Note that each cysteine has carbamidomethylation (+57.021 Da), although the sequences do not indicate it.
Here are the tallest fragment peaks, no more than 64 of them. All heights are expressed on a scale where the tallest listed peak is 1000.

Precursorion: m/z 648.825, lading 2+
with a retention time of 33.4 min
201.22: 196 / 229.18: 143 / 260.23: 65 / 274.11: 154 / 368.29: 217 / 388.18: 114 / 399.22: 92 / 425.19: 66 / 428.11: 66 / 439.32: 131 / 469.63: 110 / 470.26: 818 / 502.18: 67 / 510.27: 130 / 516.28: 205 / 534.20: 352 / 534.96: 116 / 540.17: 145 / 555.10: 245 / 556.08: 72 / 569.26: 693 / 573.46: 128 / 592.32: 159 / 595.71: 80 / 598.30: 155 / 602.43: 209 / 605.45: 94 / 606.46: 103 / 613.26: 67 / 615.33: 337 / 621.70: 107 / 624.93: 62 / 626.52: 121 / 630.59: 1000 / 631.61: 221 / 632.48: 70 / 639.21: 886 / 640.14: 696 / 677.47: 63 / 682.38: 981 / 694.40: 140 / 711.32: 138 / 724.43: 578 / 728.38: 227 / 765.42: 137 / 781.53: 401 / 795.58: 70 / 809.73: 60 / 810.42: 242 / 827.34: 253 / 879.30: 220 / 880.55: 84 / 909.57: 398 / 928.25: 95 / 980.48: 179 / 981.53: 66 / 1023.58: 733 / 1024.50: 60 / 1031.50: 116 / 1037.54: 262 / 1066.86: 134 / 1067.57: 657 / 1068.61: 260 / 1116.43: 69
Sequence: ICNQVLVCER(+6.02)
How sure: 0.99
Modifications: a heavy SILAC label on R10 | Calculated monoisotopic mass: 1295.6422 Da | Protein match: Succinate--CoA ligase [ADP-forming] subunit beta, mitochondrial (Sucla2, Q9Z2I9) | Position in protein: 151-160 | Organism: Mus musculus | Order taken from the database: C8-E9
Peak assignments: 274.11 (b2), 388.18 (b3), 470.26 (y3), 516.28 (b4), 569.26 (y4), 592.32 (y9^2), 598.30 (b5-17), 615.33 (b5), 682.38 (y5), 711.32 (b6-17), 728.38 (b6), 781.53 (y6), 810.42 (b7-17), 827.34 (b7), 909.57 (y7), 1023.58 (y8), 1024.50 (y8 M+1), 1116.43 (b9)

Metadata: Organism of origin: Mus musculus. Sample details: strain: TtT/GF; material: cultured cells; silac mix: vehicle (light) and TGFβ (heavy); fraction: fraction 10. The peptides result from digestion with trypsin. The peptides were measured on LTQ Orbitrap. The fragment scans are low resolution (about ±0.5 m/z).